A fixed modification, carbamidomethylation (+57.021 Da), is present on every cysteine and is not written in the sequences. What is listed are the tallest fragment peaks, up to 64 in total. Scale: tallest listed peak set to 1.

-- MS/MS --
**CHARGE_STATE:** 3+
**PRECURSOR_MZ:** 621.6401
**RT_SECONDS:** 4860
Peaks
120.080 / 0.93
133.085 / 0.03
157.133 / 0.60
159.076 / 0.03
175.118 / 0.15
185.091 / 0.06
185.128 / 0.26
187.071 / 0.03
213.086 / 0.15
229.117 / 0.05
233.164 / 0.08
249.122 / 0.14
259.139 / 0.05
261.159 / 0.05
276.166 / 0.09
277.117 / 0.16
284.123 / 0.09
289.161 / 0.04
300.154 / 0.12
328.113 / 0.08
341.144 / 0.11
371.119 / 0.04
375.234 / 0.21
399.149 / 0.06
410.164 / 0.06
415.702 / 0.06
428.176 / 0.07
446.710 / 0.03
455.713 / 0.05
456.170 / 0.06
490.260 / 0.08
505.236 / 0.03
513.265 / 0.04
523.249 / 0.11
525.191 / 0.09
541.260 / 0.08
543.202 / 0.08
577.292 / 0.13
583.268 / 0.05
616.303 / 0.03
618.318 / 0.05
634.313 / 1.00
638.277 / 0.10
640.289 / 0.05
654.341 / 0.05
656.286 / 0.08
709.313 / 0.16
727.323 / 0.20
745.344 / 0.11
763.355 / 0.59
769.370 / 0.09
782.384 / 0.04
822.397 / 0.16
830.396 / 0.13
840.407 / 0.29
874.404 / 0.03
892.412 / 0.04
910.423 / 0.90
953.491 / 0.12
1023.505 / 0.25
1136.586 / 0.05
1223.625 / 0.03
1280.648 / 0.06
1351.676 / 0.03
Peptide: AIDPDAGSIIFEGSDVTR
Probability correct: 99%
Alternatives: none in contention
Formula: C80H127N21O30 | Calculated mass: 1861.9058 Da | Error: -3.9 ppm | Share of listed intensity explained: 88% | Bonds covered: 15 of 17 | Species: Nitrososphaera viennensis | Neutral mass: 1861.898 Da
Fragment ions: 120.080 [imm F] | 157.133 [a2] | 159.076 [internal DA-CO] | 175.118 [y1] | 185.091 [internal DP-CO] | 185.128 [b2] | 187.071 [internal DA] | 213.086 [internal DP] | 229.117 [internal ID] | 233.164 [internal IF-CO] | 249.122 [internal FE-CO] | 259.139 [y2-NH3] | 261.159 [internal IF] | 276.166 [y2] | 277.117 [internal FE] | 284.123 [internal PDA] | 300.154 [b3] | 328.113 [internal DPD] | 341.144 [internal PDAG] | 375.234 [y3] | 399.149 [internal DPDA] | 428.176 [internal PDAGS] | 446.710 [y8-H2O++] | 455.713 [y8++] | 490.260 [y4] | 541.260 [internal PDAGSI] | 577.292 [y5] | 583.268 [b6] | 616.303 [y6-H2O] | 634.313 [y6] | 640.289 [b7] | 709.313 [b8-H2O] | 727.323 [b8] | 745.344 [y7-H2O] | 763.355 [y7] | 782.384 [y15++] | 822.397 [b9-H2O] | 840.407 [b9] | 892.412 [y8-H2O] | 910.423 [y8] | 953.491 [b10] | 1023.505 [y9] | 1136.586 [y10] | 1223.625 [y11] | 1280.648 [y12] | 1351.676 [y13]

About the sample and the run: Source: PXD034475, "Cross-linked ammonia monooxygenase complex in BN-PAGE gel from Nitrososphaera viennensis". The sample analysed here came from Nitrososphaera viennensis EN76. Conditions of this sample: strain: EN76; material: membrane protein complex (ammonia monooxygenase band); treatment: DSSO cross-linking; medium: freshwater medium with ammonium chloride and pyruvate, continuous culture; extract: DDM membrane extract, BN-PAGE band 7. The digestion used trypsin. The peptide ions were fragmented by HCD; the mass spectrometer was Q Exactive HF.